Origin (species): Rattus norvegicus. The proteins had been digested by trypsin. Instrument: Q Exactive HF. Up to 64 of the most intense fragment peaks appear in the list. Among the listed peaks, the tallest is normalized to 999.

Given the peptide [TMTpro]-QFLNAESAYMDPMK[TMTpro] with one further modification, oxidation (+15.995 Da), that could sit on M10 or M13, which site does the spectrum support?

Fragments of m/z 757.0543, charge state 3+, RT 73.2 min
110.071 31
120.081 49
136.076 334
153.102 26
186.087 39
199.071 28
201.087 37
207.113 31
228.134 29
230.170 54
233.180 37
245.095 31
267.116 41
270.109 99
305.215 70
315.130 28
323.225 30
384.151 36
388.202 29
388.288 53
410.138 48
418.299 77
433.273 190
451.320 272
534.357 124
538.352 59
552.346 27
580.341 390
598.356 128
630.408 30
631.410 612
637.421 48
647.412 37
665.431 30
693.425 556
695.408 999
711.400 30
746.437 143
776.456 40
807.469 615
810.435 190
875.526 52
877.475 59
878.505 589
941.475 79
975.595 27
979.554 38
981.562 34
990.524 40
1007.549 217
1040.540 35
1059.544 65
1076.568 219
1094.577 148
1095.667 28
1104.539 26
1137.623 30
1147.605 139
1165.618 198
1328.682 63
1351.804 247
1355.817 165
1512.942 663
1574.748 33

Site assignment: M13 ([TMTpro]-QFLNAESAYMDPM[Oxidation]K[TMTpro]). Evidence: y2 at 598.356, y3 at 695.408 and y4 at 810.435. Fits M13. Does not fit M10.

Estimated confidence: almost certain
Ions assigned: 451.320 = y1; 598.356 = y2; 695.408 = y3; 810.435 = y4; 941.475 = y5; 1104.539 = y6; 433.273 = b1; 580.341 = b2; 693.425 = b3; 807.469 = b4; 878.505 = b5; 1007.549 = b6; 1094.577 = b7; 1165.618 = b8; 1328.682 = b9; 1574.748 = b11; 534.357 = y2-CH4SO; 631.410 = y3-CH4SO; 746.437 = y4-CH4SO; 877.475 = y5-CH4SO; 1040.540 = y6-CH4SO; 990.524 = b6-NH3; 1076.568 = b7-H2O; 1147.605 = b8-H2O; 552.346 = a2; 665.431 = a3; 979.554 = a6; 1137.623 = a8; 186.087 = internal-NA; 201.087 = internal-AE; 228.134 = internal-LN; 245.095 = internal-PM[Oxidation]; 315.130 = internal-NAE; 410.138 = internal-YMD; 120.081 = imm(F); 136.076 = imm(Y); 305.215 = whole tag